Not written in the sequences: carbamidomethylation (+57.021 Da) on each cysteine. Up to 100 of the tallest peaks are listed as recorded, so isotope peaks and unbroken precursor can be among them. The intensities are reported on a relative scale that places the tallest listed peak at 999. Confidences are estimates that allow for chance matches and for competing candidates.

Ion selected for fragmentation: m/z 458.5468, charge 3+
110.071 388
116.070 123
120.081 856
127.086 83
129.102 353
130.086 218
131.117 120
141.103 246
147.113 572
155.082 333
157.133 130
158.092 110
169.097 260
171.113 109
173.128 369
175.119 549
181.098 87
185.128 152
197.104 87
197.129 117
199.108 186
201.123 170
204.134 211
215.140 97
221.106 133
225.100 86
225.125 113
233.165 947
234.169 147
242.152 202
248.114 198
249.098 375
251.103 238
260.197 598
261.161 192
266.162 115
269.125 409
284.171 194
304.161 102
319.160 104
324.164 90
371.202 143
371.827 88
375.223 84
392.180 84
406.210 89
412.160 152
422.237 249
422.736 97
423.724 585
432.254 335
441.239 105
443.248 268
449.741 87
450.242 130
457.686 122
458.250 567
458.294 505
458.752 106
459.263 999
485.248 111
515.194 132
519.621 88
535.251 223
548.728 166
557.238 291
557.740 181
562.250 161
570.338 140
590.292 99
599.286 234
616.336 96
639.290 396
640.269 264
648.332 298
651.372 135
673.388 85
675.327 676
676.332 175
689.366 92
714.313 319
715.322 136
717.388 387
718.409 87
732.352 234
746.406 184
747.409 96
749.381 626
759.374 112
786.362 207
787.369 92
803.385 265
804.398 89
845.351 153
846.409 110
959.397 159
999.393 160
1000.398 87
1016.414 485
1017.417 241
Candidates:
- IFPGNMDNNSHK (confidence 99%)
Calculated monoisotopic mass: 1372.6194 Da | Precursor error: -0.6 ppm | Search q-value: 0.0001 | Protein: Lactadherin (MFGE8, Q95114) | Protein positions: 383-394 | Neutral mass: 1372.619 Da | Order not shown by the fragments: I1-F2
Marked peaks: 147.113: y1, 284.171: y2, 371.202: y3, 485.248: y4, 599.286: y5, 714.313: y6, 845.351: y7, 959.397: y8, 1016.414: y9, 557.238: y10++, 371.827: y10+++, 261.161: b2, 129.102: y1-H2O, 130.086: y1-NH3, 266.162: y2-H2O, 999.393: y9-NH3, 548.728: y10-NH3++, 233.165: a2, 269.125: int. PGN, 110.071: Imm-H, 120.081: Imm-F, 234.169: a2 isotope, 557.740: y10++ isotope, 715.322: y6 isotope, 1000.398: y9-NH3 isotope, 1017.417: y9 isotope

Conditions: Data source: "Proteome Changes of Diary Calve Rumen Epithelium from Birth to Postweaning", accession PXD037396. The origin of the sample is Bos taurus. The study follows how the rumen epithelium of dairy calves changes in protein make-up from birth to after weaning. Male Holstein calves were sampled at day 0, 30, 60 and 90 of age, five per age. Their rumen epithelium was profiled by label-free shotgun proteomics. Experimental condition: strain: Holstein; material: rumen epithelium. Protein digestion was performed with trypsin. How were the spectra acquired? On Q Exactive HF, using HCD.